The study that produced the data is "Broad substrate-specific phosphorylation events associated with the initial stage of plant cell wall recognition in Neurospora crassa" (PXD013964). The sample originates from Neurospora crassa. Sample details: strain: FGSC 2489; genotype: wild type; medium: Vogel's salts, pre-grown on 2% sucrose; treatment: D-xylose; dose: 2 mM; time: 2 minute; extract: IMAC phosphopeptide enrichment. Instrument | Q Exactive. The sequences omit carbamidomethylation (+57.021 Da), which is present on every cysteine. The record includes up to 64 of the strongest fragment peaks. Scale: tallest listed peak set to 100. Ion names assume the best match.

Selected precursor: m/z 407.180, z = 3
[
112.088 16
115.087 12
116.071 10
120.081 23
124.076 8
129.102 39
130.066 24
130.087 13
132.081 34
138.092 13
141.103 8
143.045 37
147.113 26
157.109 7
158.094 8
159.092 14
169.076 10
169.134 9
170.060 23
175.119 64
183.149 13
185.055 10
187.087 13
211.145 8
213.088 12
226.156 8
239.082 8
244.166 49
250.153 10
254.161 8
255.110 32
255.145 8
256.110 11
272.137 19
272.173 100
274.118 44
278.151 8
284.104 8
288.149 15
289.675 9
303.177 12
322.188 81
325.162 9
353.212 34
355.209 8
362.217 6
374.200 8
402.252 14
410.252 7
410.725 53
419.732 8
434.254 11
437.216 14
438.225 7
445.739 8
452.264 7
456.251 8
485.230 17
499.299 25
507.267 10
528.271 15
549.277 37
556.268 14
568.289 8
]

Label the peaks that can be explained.
y1+ +R 175.119; y2+ +P 272.173; y1-H2O+ 157.109; y1-NH3+ 158.094; y2-H2O+ 254.161; y2-NH3+ 255.145; y3-H3PO4+ 355.209; y4-H3PO4+ 452.264; y6-H3PO4++ 353.212; y7-H3PO4++ 410.725; b2-H2O+ 284.104; a2+ 274.118; imm R-NH3 112.088; imm W 159.092

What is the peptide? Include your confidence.
1) DWDRPPT[Phospho]PR (99%)

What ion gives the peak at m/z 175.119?
m/z 175.119, ion y1+, the last residue (R), charge 1+.